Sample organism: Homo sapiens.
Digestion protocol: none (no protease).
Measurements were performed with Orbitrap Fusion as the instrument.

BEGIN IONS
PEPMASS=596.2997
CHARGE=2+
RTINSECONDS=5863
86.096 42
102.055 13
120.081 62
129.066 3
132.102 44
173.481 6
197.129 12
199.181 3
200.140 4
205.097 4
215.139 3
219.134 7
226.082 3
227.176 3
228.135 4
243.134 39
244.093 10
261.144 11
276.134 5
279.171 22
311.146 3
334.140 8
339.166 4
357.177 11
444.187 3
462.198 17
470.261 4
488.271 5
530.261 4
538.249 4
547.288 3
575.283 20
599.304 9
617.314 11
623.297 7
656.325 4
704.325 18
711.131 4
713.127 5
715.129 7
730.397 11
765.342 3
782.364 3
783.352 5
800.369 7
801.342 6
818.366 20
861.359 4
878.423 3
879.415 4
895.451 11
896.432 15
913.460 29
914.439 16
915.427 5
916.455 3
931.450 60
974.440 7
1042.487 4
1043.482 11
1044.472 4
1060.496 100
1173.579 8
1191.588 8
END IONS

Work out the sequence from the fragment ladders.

The precursor at m/z 596.2997, charge 2+, has a neutral mass of 1190.585 Da.

For the y series, read from the C-terminus and start from water plus a proton (19.018):
y1 132.102: +113.084 = L/I
y2 261.144: +129.042 = E
y4 488.271: +227.127 = tentatively A + R, or L/I + N, or Q + V, order unknown
y5 617.314: +129.043 = E
y6 730.397: +113.083 = L/I
y8 916.455: +186.058 = tentatively A + D, or E + G, order unknown
Last y -> MH+ (whole peptide): 275.14 = tentatively F + Q, or K + M(+15.99), order unknown

From the N-terminus, the b series, with one proton (1.007) as its origin:
b ion 129.066: +128.059 = tentatively Q, or A + G, order unknown
b ion 276.134: +147.068 = F
b ion 462.198: +186.064 = tentatively W, or A + D, or E + G, order unknown
b ion 575.283: +113.085 = L/I
b ion 704.325: +129.042 = E
b ion 818.366: +114.041 = N
b ion 931.450: +113.084 = L/I
b ion 1060.496: +129.046 = E
Last b ion to whole peptide (MH+, less water): 113.09 = L/I

These singly charged ions give only part of the sequence: [gap 128.059]F[gap 186.064]LENLEL. Mass does not tell L from I, so L stands for either.

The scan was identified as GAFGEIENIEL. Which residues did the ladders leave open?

- GA: calculated 128.059, observed 128.059
- GE: calculated 186.064, observed 186.064
The peptide's calculated mass is 1190.582 Da.

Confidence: 99%
Fragment assignments:
1060.496 → b10
120.081 → imm F
931.450 → b9
132.102 → y1
86.096 → imm L/I
243.134 → y2-H2O
575.283 → b6
818.366 → b8
704.325 → b7
462.198 → b5
102.055 → imm E
261.144 → y2
357.177 → internal-IEN
730.397 → y6
617.314 → y5
244.093 → internal-EN
599.304 → y5-H2O
1191.588 → p
334.140 → internal-FGE
801.342 → b8-NH3
488.271 → y4
276.134 → b3
470.261 → y4-H2O
339.166 → internal-IEN-H2O
228.135 → internal-NI
1042.487 → b10-H2O
205.097 → internal-FG
200.140 → internal-NI-CO
444.187 → b5-H2O
226.082 → internal-EN-H2O
547.288 → a6
916.455 → y8
129.066 → b2